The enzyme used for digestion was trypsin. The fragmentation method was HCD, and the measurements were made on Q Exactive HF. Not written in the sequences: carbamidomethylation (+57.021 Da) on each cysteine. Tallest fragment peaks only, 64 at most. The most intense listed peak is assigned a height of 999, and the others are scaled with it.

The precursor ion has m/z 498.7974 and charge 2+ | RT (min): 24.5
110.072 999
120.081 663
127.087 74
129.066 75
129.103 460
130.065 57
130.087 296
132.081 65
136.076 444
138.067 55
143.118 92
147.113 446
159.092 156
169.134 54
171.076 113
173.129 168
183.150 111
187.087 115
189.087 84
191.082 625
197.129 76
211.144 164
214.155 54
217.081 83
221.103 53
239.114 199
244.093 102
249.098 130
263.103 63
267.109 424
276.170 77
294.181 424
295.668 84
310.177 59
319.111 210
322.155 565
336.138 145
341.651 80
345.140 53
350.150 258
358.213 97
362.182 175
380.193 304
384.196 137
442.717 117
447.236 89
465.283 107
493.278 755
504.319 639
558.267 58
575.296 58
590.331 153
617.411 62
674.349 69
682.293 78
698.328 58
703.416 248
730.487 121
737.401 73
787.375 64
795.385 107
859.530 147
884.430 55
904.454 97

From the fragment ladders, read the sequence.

The neutral mass calculated from the precursor m/z 498.7974 and charge 2+ is 995.580 Da.

The y ladder begins at 19.018 (water plus a proton) and is read from the C-terminus:
y1 147.113: +128.095 = K
y2 294.181: +147.068 = F
y4 504.319: +210.138 = perhaps L/I + P (order unknown)
y6 730.487: +226.168 = tentatively L/I + L/I
y7 859.530: +129.043 = E
MH+ minus the last y ion: 137.06 = H

b ladder (N-terminus first), start = proton (1.007):
b2 267.109: +266.102 = perhaps E + H (order unknown)
b3 380.193: +113.084 = L/I
b4 493.278: +113.085 = L/I
b5 590.331: +97.053 = P
b6 703.416: +113.085 = L/I
Gap from the last b ion to MH+ - H2O: 275.16 = perhaps F + K (order unknown)

The match is the peptide HELIPLFK. Its calculated mass is 995.580 Da. The steps do not tell L from I, so the letters chosen there are not shown by the ladders.

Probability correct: 99%
Fragment assignments: imm(H) at 110.072, b4 at 493.278, imm(F) at 120.081, y4 at 504.319, y1-H2O at 129.103, y1 at 147.113, b2 at 267.109, y2 at 294.181, b3 at 380.193, y1-NH3 at 130.087, b6 at 703.416, a2 at 239.114, b3-H2O at 362.182, int(IP) at 211.144, b5 at 590.331, y7 at 859.530, b2-H2O at 249.098, y6 at 730.487, int(IP-CO) at 183.150, a4 at 465.283, int(PLF) at 358.213, b5²⁺ at 295.668, y2-H2O at 276.170